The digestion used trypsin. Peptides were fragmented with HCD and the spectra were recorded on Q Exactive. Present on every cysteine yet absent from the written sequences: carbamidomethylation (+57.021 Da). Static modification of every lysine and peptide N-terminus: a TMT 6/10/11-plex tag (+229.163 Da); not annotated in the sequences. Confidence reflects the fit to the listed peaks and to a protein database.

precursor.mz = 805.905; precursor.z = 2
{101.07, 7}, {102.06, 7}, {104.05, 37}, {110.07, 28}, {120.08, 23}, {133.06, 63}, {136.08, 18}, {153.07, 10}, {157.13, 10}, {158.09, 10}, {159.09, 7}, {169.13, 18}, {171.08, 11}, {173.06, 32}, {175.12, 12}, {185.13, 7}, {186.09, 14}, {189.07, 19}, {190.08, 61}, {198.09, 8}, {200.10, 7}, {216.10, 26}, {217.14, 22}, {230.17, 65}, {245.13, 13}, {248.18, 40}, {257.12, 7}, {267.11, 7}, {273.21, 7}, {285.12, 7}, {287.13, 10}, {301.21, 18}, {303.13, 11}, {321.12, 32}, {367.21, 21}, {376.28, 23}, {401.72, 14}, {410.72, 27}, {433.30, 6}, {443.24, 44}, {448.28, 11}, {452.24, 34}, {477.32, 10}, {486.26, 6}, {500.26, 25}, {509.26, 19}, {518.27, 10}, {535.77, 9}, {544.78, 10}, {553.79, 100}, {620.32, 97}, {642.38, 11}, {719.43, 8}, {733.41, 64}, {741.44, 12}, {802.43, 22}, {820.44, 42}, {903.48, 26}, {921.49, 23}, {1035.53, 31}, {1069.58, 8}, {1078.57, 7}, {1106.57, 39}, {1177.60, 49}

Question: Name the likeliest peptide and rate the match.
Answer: AFGDLSTNAAIMGN (0.99)

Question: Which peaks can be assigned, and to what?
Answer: [(104.05, "Imm-M"), (120.08, "Imm-F"), (133.06, "y1"), (157.13, "int AI-CO"), (158.09, "int NA-CO"), (173.06, "y2-NH3"), (185.13, "int AI"), (186.09, "int NA"), (189.07, "int MG"), (190.08, "y2"), (198.09, "int TN-H2O"), (216.10, "int TN"), (217.14, "int IM-CO"), (230.17, "intact tag"), (245.13, "int IM"), (257.12, "int NAA"), (273.21, "a1"), (285.12, "int STN-H2O"), (287.13, "int TNA"), (301.21, "b1"), (303.13, "int STN"), (321.12, "y3"), (448.28, "b2"), (620.32, "b4"), (733.41, "b5"), (802.43, "b6-H2O"), (820.44, "b6"), (903.48, "b7-H2O"), (921.49, "b7"), (1035.53, "b8"), (1078.57, "a9"), (1106.57, "b9"), (1177.60, "b10")]

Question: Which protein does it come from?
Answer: Hemoglobin subunit epsilon 1 (HBE1, A0A669B8U4), residues 105 to 118.

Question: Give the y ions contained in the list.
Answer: y1, y2 and y3.

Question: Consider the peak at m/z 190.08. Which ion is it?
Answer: The peak at m/z 190.08 is assigned to y2, which represents the last 2 residues (GN), charge 1+.